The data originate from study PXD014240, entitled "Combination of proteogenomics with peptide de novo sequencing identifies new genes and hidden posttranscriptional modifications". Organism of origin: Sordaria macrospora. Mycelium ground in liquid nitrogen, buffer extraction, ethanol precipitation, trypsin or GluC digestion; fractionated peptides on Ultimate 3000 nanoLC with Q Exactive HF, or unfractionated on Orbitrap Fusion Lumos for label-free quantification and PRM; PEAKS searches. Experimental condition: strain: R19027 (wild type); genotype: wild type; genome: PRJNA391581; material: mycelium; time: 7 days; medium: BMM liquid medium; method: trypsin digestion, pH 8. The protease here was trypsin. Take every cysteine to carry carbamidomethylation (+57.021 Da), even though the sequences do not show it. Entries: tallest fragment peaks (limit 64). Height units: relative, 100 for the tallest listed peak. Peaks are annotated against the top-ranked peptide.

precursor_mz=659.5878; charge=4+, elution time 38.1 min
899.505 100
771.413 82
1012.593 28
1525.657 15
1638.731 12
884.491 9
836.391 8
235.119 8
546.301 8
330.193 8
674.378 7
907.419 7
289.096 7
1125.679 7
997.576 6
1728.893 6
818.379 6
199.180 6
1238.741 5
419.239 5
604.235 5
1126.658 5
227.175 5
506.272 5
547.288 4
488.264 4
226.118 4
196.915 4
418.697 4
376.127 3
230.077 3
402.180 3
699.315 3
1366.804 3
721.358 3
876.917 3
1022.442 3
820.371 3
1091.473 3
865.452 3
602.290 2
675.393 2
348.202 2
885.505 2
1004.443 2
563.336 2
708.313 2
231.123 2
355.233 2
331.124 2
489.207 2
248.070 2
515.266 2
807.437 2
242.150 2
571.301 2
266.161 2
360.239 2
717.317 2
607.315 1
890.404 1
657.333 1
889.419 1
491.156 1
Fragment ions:
199.18 → int LI-CO
226.12 → int PQ
227.18 → int LI
230.08 → int ND
235.12 → b_2
242.15 → int QL
248.07 → int SC
289.10 → int CQ
330.19 → b_3-H2O
331.12 → int TND
348.20 → b_3
355.23 → int QLI
360.24 → y_3
376.13 → int SCQ
402.18 → int CQL
418.70 → b_8^2
419.24 → b_4
488.26 → b_5-H2O
489.21 → int SCQL
491.16 → int DSCQ
506.27 → b_5
515.27 → int CQLI
563.34 → y_10^2
607.32 → b_6
675.39 → y_12-NH3^2
721.36 → b_7
807.44 → y_14^2
818.38 → b_8-H2O
836.39 → b_8
889.42 → b_9-H2O
890.40 → b_9-NH3
899.51 → y_8
907.42 → b_9
1004.44 → b_10-H2O
1012.59 → y_9
1022.44 → b_10
1091.47 → b_11-H2O
1125.68 → y_10
1238.74 → y_11
1366.80 → y_12
1728.89 → y_15
Best hit: HPLASTNDADSCQLIIPQSQVGRK
ID confidence: 99%
Error: +1.4 ppm | Share of listed intensity explained: 60% | Bond coverage: 15 of 23 | Order taken from the database: H1-P2, S11-C12, P17-V21, G22-K24